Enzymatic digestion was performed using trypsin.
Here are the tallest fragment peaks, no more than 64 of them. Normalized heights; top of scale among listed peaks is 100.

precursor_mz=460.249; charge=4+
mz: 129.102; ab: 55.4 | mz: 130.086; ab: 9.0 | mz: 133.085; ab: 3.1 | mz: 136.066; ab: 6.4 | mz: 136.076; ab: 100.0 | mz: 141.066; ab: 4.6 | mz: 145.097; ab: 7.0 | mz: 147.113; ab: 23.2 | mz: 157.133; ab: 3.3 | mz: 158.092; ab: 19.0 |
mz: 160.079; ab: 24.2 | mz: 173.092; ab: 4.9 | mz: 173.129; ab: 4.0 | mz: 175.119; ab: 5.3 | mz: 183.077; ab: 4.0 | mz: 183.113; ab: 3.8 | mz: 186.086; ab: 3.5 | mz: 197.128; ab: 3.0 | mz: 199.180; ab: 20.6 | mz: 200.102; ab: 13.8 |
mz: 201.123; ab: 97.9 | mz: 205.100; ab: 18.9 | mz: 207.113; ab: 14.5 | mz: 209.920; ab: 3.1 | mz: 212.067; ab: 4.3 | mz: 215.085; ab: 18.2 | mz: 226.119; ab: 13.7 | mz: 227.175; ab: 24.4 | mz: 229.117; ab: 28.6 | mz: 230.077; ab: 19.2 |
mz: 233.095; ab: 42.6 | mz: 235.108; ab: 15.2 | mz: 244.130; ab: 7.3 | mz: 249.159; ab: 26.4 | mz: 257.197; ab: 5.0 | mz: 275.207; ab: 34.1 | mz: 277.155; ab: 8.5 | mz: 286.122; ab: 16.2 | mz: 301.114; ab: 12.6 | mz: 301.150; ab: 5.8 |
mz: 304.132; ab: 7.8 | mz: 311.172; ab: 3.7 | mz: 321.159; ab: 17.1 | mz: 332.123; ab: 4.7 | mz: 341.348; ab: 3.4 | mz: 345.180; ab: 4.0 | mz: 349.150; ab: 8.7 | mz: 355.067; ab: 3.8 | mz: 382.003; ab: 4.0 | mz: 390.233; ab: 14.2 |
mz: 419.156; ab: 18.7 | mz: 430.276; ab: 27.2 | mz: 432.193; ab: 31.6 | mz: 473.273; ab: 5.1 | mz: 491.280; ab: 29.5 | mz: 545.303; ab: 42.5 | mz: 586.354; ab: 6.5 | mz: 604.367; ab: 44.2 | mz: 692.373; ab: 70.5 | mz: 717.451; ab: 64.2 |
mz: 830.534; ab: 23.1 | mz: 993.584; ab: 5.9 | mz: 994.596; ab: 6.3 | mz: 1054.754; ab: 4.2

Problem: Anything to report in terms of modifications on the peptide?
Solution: Nope.

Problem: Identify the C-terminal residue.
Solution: K, lysine.

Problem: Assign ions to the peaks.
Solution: 147.11 -> y1 +K | 275.21 -> y2 +K | 390.23 -> y3 +D | 491.28 -> y4 +T | 604.37 -> y5 +L | 717.45 -> y6 +L | 830.53 -> y7 +I | 233.10 -> b2 +MT | 304.13 -> b3 +A | 432.19 -> b4 +Q | 129.10 -> y1-H2O | 130.09 -> y1-NH3 | 257.20 -> y2-H2O | 473.27 -> y4-H2O | 586.35 -> y5-H2O | 215.09 -> b2-H2O | 286.12 -> b3-H2O | 205.10 -> a2 | 145.10 -> TA-CO internal | 158.09 -> NA-CO internal | 173.09 -> TA internal | 186.09 -> NA internal | 199.18 -> IL-CO internal | 200.10 -> AQ internal | 201.12 -> LD-CO internal | 207.11 -> AY-CO internal | 227.18 -> IL internal | 229.12 -> LD internal | 230.08 -> DN internal | 235.11 -> AY internal | 244.13 -> DK internal | 249.16 -> YI-CO internal | 277.16 -> YI internal | 301.11 -> DNA internal | 301.15 -> TAQ internal | 349.15 -> NAY internal | 136.08 -> imm(Y)

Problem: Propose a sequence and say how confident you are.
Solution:
* MTAQLDNAYILLTDKK | very high

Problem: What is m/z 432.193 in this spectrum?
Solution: That's b4 at m/z 432.193, in other words the first 4 residues (MTAQ), charge 1+.

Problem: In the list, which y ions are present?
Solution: y1, y2, y3, y4, y5, y6 and y7.

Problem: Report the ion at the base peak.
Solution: What appears at m/z 136.076 is imm(Y), namely the immonium ion of tyrosine.

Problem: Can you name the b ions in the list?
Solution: b2, b3 and b4.